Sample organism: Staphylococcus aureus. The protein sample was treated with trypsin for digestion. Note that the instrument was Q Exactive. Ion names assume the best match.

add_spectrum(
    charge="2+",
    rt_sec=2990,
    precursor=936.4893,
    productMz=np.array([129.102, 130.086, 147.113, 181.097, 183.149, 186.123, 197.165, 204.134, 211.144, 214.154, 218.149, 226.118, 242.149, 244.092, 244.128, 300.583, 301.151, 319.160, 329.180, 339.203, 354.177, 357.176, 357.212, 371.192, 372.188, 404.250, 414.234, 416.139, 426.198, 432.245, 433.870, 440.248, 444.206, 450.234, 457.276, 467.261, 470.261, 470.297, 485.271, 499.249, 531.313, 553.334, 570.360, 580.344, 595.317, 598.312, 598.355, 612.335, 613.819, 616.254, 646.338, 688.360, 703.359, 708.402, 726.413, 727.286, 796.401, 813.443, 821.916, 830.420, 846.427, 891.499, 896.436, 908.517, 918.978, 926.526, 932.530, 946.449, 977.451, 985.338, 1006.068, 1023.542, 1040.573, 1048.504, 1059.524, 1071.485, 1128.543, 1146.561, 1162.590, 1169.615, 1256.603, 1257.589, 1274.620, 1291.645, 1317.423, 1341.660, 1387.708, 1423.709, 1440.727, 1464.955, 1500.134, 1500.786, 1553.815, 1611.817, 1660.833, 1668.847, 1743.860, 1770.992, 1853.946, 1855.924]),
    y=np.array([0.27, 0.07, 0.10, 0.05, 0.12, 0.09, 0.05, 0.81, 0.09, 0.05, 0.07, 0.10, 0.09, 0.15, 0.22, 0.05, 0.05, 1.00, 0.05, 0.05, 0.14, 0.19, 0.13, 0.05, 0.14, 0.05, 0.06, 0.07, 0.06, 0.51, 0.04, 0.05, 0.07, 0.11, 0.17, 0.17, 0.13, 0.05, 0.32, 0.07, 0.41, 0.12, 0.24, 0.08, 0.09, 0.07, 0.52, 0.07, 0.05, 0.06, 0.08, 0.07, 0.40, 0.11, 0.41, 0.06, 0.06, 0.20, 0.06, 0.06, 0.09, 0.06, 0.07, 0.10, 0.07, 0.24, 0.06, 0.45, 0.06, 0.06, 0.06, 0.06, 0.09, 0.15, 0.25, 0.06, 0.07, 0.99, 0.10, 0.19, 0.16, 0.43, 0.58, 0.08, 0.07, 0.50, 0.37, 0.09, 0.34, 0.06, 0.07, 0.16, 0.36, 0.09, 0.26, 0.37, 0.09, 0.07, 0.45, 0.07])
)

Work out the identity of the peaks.
129.102	y1-H2O
130.086	y1-NH3
147.113	y1
186.123	y2-H2O
204.134	y2
214.154	internal QL-CO
226.118	b2-H2O
242.149	internal QL
244.092	internal DQ
244.128	b2
301.151	y3-H2O
319.160	y3
329.180	internal LQS
354.177	b3-H2O
357.176	internal DQL
372.188	b3
414.234	y4-H2O
416.139	internal NEGD
432.245	y4
444.206	internal SLNE
457.276	a4
467.261	b4-H2O
470.261	internal DQLL
485.271	b4
531.313	y5
570.360	a5
580.344	b5-H2O
598.355	b5
613.819	b11++
646.338	y6
703.359	y7
708.402	b6-H2O
726.413	b6
813.443	b7
908.517	b8-H2O
926.526	b8
946.449	y9
1023.542	b9-NH3
1040.573	b9
1059.524	y10
1128.543	y11-H2O
1146.561	y11
1169.615	b10
1256.603	y12-H2O
1257.589	y12-NH3
1274.620	y12
1341.660	b12
1387.708	y13
1423.709	b13-NH3
1440.727	b13
1500.786	y14
1553.815	b14
1611.817	y15-NH3
1668.847	b15
1743.860	y16

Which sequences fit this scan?
1. KDQLLQSLNEGDVIDGK (99%)

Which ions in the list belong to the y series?
y1, y2, y3, y4, y5, y6, y7, y9, y10, y11, y12, y13, y14 and y16.

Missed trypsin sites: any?
The sequence shows 1: after K1.

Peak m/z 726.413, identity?
Ion: b6. m/z: 726.413. Corresponds to the first 6 residues (KDQLLQ), charge 1+.

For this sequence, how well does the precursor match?
The theoretical value, m/z 936.4891, yields a relative error of +0.2 ppm.